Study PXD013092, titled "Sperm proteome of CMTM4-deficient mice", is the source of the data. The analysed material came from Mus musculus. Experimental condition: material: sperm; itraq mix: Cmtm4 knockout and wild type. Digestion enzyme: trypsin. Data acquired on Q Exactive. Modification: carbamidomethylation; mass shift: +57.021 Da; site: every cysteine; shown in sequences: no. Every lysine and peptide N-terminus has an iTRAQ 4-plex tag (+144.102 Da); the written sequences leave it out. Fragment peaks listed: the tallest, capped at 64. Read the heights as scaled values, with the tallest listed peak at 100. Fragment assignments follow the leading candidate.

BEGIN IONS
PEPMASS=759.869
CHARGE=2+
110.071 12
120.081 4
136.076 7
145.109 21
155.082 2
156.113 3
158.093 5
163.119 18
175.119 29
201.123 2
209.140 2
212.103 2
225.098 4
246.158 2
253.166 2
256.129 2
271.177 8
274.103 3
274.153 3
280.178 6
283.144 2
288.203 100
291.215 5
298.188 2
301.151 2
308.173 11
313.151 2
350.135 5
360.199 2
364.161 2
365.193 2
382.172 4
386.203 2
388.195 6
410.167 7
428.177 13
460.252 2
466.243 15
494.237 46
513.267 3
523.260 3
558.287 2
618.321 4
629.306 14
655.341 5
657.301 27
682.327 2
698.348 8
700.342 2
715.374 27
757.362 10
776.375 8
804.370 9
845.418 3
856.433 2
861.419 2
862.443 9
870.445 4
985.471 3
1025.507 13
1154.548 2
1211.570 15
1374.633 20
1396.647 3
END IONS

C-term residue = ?
Arginine, symbol R.

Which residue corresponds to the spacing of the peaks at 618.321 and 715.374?
Here the gap is 97.053, a match for proline (P) with its residue mass of 97.053.

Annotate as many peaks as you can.
y1 +R at 175.119 | y2 +L at 288.203 | y4 +GD at 460.252 | y6 +GT at 618.321 | y7 +P at 715.374 | y8 +F at 862.443 | y9 +Y at 1025.507 | y10 +E at 1154.548 | y11 +G at 1211.570 | b1 +Y at 308.173 | b2 +G at 365.193 | b3 +E at 494.237 | b4 +Y at 657.301 | b5 +F at 804.370 | y1-NH3 at 158.093 | y2-NH3 at 271.177 | y3-NH3 at 386.203 | y6-NH3(2+) at 301.151 | y7-NH3 at 698.348 | y8-NH3 at 845.418 | a1 at 280.178 | a3 at 466.243 | a4 at 629.306 | a5 at 776.375 | int(PG) at 155.082 | int(PGT) at 256.129 | int(TGD) at 274.103 | int(PGTG) at 313.151 | int(GEY) at 350.135 | int(PGTGD) at 428.177 | F immonium at 120.081 | Y immonium at 136.076 | tag ion at 145.109

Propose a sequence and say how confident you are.
#1 YGEYFPGTGDLR (confidence 0.99)

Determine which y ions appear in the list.
y1, y2, y4, y6, y7, y8, y9, y10 and y11.

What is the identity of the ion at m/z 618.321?
m/z 618.321: y6, the last 6 residues (GTGDLR), charge 1+.

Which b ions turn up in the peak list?
b1, b2, b3, b4 and b5.